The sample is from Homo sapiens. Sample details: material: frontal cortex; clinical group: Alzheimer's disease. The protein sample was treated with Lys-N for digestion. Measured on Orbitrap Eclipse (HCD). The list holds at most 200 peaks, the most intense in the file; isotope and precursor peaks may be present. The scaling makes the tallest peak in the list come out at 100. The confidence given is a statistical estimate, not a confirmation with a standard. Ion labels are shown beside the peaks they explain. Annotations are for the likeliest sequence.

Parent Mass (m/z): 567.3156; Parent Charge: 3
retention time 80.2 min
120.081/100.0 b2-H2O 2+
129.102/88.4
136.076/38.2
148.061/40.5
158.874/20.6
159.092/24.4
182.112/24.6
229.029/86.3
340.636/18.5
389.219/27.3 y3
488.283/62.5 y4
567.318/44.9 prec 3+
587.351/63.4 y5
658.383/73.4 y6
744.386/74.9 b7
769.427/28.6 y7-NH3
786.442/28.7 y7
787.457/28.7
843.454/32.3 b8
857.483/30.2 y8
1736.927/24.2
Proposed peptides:
- KQTSLDAVAQAVVDRV (strong, 90%)
Mods: none
Calculated monoisotopic mass: 1698.9264 Da
Mass error: -0.9 ppm
Explained intensity: 59%
Cleavages seen: 7 of 15
Source protein: TGF-beta-activated kinase 1 and MAP3K7-binding protein 1 (TAB1, Q15750)
Protein positions: 319-334
Species: Homo sapiens
Measured neutral mass: 1698.925 Da
Order taken from the database: K1-A7, D14-V16